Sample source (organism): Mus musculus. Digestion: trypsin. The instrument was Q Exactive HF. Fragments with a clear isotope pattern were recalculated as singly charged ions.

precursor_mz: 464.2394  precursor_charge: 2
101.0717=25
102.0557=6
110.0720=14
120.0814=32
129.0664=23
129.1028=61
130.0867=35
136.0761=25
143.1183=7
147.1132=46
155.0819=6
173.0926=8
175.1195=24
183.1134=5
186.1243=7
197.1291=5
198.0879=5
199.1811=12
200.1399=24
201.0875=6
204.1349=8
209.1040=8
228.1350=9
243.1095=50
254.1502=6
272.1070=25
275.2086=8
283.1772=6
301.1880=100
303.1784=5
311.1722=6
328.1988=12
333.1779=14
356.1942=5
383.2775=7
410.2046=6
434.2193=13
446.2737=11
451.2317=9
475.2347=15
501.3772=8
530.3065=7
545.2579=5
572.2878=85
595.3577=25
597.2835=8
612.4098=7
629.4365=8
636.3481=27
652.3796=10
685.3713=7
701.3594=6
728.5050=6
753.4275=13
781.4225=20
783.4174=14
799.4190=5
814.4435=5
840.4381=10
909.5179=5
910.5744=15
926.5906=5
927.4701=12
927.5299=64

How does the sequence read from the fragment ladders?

Precursor record: m/z 464.2394 | charge 2+ | neutral mass 926.464 Da.

y series, reading in from the C-terminus, initial value water plus a proton (19.018):
y1 147.1132: +128.0954 = K
y2 204.1349: +57.0217 = G
y3 301.1880: +97.0531 = P
y? 475.2347: +174.0467 = perhaps S + S
y? 572.2878: +97.0531 = P
y? 685.3713: +113.0835 = L/I
y? 799.4190: +114.0477 = N
Difference between MH+ and the last y ion: 128.05 = a gap that could be Q, or A + G

b series read N-terminus first; origin at a proton (1.007):
b? 129.0664: +128.0591 = a gap that could be Q, or A + G
b? 243.1095: +114.0431 = N
b? 356.1942: +113.0847 = L/I

Partial sequence: (128.0591 Da)NLP(174.0467 Da)PGK. L stands for leucine or isoleucine, which have the same mass.

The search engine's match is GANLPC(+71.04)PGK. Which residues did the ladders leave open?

GA weighs 128.059, for the gap of 128.0591.
C(+71.04) weighs 174.046, for the gap of 174.0467.
Peptide mass: 926.464 Da (calculated).

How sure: 90%
Assignments: 101.0717 = a2+, 129.0664 = b2+, 129.1028 = y1-H2O+, 130.0867 = y1-NH3+, 147.1132 = y1+, 186.1243 = y2-H2O+, 204.1349 = y2+, 243.1095 = b3+, 283.1772 = y3-H2O+, 301.1880 = y3+, 328.1988 = a4+, 356.1942 = b4+, 475.2347 = y4+, 572.2878 = y5+, 685.3713 = y6+, 799.4190 = y7+, 927.4701 = precursor+